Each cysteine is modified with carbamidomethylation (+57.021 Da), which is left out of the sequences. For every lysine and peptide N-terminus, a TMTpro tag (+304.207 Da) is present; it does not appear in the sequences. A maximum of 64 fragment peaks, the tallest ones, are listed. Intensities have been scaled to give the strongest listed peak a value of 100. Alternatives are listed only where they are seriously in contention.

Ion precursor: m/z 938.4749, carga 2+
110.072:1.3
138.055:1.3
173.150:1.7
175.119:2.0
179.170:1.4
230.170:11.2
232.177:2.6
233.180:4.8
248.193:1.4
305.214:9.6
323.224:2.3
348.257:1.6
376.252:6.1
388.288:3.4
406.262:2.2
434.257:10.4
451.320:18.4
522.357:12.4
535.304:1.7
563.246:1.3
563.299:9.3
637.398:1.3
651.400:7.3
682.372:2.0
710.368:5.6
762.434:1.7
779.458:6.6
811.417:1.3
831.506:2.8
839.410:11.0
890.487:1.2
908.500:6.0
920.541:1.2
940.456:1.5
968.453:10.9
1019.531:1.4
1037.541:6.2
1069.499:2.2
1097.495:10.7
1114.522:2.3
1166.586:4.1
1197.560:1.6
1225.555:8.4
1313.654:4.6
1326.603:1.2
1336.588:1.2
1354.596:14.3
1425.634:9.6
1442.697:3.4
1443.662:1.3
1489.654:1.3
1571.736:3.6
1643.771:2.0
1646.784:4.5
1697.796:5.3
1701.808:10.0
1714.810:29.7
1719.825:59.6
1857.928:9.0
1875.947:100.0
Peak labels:
  451.320 y1 +K
  522.357 y2 +A
  651.400 y3 +E
  779.458 y4 +Q
  908.500 y5 +E
  1037.541 y6 +E
  1166.586 y7 +E
  1313.654 y8 +F
  1442.697 y9 +Q[Deamidated]
  434.257 b1 +E
  563.299 b2 +Q[Deamidated]
  710.368 b3 +F
  839.410 b4 +E
  968.453 b5 +E
  1097.495 b6 +E
  1225.555 b7 +Q
  1354.596 b8 +E
  1425.634 b9 +A
  762.434 y4-NH3
  890.487 y5-H2O
  1019.531 y6-H2O
  1336.588 b8-H2O
  406.262 a1
  535.304 a2
  682.372 a3
  811.417 a4
  940.456 a5
  1069.499 a6
  1197.560 a7
  1326.603 a8
  1875.947 parent
  305.214 intact tag
Ranking: {"EQ[Deamidated]FEEEQEAK": "firm, 99%"}
Modified residues: deamidation on Q2
Elemental formula: C69[13C]14H128N14[15N]4O30
Monoisotopic mass: 1874.9395 Da
Error: -2.3 ppm
Intensity explained: 62%
Bonds covered: 9 of 9
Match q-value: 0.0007
Order taken from the database: none

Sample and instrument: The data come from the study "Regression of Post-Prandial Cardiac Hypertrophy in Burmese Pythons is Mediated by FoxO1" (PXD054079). The analysed material came from Python bivittatus. Recorded for this sample: material: heart ventricle tissue; mixed: pooled feeding timepoints (TMT multiplex). Peptides were produced with trypsin as the protease. Instrument of acquisition: Q Exactive HF-X. The software merged each recognised isotope cluster into one peak at charge 1.